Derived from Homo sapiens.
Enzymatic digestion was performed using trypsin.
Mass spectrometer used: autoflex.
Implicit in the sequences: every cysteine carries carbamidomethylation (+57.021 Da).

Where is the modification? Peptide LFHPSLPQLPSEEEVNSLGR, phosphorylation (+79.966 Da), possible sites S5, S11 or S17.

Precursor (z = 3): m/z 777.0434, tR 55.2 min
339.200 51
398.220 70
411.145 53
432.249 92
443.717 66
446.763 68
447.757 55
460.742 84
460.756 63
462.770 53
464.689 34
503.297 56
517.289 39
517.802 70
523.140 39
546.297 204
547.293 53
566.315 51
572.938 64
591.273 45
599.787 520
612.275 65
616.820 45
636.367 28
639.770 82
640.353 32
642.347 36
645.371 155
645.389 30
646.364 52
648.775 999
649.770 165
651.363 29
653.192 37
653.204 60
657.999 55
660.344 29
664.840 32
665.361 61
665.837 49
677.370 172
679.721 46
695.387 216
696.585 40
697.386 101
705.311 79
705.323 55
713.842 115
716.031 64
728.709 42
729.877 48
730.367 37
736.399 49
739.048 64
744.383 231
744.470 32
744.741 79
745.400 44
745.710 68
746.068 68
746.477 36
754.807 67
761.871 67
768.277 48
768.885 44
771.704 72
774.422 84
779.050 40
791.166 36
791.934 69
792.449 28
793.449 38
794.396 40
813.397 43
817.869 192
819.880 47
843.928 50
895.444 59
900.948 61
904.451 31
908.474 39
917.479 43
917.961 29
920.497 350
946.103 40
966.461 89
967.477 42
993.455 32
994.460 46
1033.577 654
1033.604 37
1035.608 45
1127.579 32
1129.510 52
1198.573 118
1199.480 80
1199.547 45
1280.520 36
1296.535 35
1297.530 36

S11 bears the modification, and the peptide is LFHPSLPQLPS[+79.9663]EEEVNSLGR. A fit to y(11)++ at 648.775, b(8) at 920.497 and b(9) at 1033.577 is obtained with S11 and not with S5. S11 fits y(5) at 546.297, y(6) at 645.371 and b(12)++ at 713.842; the alternative, S17, fails to.

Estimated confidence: 0.99
Fragment matches: 339.200 is internal LPQ, 398.220 is b(3), 432.249 is y(4), 443.717 is y(8)-NH3++, 460.756 is b(8)++, 517.289 is b(9)++, 523.140 is internal PS[+79.9663]EE, 546.297 is y(5), 599.787 is y(11)-H3PO4++, 636.367 is internal PSLPQL, 639.770 is y(11)-H2O++, 645.371 is y(6), 648.775 is y(11)++, 677.370 is b(6)-H2O, 695.387 is b(6), 705.323 is y(12)++, 713.842 is b(12)++, 744.383 is precursor-H3PO4+++, 768.885 is y(14)-H3PO4++, 774.422 is y(7), 792.449 is b(7), 817.869 is y(14)++, 917.479 is y(17)-H3PO4++, 920.497 is b(8), 966.461 is y(17)++, 1033.577 is b(9), 1198.573 is y(11)-H3PO4, 1199.480 is y(10), 1296.535 is y(11), 1297.530 is y(11) M+1